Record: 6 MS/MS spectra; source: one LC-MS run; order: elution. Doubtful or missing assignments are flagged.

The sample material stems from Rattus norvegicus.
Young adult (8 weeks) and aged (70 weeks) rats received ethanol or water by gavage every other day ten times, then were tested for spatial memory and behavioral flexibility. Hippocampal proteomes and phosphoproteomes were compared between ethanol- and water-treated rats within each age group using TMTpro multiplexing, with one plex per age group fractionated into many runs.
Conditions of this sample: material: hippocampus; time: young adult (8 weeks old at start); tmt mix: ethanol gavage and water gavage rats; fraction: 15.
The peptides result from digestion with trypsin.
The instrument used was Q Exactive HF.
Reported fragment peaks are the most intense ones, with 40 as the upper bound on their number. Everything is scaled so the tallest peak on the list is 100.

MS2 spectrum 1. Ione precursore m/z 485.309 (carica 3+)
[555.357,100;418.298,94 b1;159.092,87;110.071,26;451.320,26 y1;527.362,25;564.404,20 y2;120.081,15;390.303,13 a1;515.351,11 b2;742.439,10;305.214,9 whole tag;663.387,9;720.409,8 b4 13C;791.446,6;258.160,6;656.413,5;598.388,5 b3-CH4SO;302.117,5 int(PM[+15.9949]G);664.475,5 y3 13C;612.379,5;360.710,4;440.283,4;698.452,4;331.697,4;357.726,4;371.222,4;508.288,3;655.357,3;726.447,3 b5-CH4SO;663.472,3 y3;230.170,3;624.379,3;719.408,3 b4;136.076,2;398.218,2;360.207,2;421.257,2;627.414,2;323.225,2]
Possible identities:
* [+304.2071]-LPM[+15.9949]GAVIK[+304.2071] isolated at M+1 (very high)
Modified residues: a TMTpro tag on the N-terminus, oxidation on M3 and a TMTpro tag on K8 | Protein's organism: Rattus norvegicus

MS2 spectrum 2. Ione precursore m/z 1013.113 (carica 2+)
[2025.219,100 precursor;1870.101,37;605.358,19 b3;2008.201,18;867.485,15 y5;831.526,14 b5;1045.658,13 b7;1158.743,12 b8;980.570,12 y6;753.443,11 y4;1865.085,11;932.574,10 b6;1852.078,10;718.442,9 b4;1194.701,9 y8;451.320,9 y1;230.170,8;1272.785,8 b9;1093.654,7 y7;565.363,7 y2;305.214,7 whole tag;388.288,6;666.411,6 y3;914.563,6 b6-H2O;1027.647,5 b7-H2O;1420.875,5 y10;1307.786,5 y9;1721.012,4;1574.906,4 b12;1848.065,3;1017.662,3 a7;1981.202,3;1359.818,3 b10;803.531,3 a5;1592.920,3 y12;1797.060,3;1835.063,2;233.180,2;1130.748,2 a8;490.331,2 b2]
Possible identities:
* K[+304.2071]GDILTLLNSTNK[+304.2071] (high)
* [+304.2071]-KGDILTLLNSTNK[+304.2071] (very low)
Modified residues: a TMTpro tag on K1 and a TMTpro tag on K13

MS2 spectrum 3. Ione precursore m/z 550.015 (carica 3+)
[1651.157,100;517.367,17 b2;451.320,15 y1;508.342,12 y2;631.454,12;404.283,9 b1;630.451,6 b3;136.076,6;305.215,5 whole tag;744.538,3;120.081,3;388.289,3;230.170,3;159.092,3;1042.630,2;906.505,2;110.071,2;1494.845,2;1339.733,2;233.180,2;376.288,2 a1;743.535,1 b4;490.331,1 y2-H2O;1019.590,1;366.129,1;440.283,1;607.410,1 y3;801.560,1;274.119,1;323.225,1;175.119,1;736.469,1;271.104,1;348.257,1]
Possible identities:
* [+304.2071]-VIILGDS[-18.0106]GVGK[+304.2071] (low)
* [+304.2071]-VIILGD[-18.0106]SGVGK[+304.2071] (very low)

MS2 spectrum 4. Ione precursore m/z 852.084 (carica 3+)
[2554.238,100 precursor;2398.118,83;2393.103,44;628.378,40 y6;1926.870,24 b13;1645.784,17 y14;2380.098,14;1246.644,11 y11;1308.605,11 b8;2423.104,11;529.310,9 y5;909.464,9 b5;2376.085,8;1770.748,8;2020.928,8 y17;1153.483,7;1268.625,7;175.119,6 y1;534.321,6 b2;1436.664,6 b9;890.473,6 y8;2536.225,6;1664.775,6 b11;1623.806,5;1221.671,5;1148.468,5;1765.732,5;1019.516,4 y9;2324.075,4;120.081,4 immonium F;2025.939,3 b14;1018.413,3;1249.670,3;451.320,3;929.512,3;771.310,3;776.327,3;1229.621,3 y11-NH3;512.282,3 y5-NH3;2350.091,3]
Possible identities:
* [+304.2071]-TQPYDVYDQVEFDVPIGSR with a sodium ion in place of a proton (+21.982 Da); the site is not settled (high)
Protein's organism: Rattus norvegicus

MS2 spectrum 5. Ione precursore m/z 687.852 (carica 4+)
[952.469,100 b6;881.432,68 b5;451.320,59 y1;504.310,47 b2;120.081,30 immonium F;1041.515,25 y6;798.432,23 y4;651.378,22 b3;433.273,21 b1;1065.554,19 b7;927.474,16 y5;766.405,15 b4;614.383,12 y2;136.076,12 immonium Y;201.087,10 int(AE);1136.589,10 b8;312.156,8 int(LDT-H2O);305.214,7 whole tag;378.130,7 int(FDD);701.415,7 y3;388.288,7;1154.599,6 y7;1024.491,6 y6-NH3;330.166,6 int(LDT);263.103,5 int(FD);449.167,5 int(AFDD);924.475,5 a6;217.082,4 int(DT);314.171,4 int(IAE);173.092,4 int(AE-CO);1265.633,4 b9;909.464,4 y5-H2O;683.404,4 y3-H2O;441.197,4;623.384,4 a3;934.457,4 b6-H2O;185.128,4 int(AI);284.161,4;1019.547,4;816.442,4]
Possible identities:
* [+304.2071]-QAFDDAIAELDTLNED[-18.0106]SYK[+304.2071] (very low)
* [+304.2071]-QAFDDAIAELDTLNE[-18.0106]DSYK[+304.2071] (very low)
* [+304.2071]-QAFDDAIAELDTLNEDS[-18.0106]YK[+304.2071] (very low)
Protein's organism: Rattus norvegicus

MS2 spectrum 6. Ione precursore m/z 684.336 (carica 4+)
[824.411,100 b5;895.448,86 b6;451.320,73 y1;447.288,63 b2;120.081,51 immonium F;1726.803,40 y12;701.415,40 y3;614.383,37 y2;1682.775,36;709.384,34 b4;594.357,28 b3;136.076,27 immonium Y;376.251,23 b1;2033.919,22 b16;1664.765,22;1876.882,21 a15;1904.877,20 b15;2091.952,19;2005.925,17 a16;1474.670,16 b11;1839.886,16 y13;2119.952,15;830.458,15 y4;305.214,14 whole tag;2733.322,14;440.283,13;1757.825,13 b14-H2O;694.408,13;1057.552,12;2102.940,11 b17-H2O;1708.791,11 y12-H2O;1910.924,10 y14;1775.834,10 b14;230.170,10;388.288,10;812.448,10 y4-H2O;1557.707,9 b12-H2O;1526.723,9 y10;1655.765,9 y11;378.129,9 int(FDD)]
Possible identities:
* [+304.2071]-AAFDDAIAELDTLSEESYK[+304.2071] with a calcium ion in place of two protons (+37.947 Da) (unlocalised) (high)
Protein's organism: Rattus norvegicus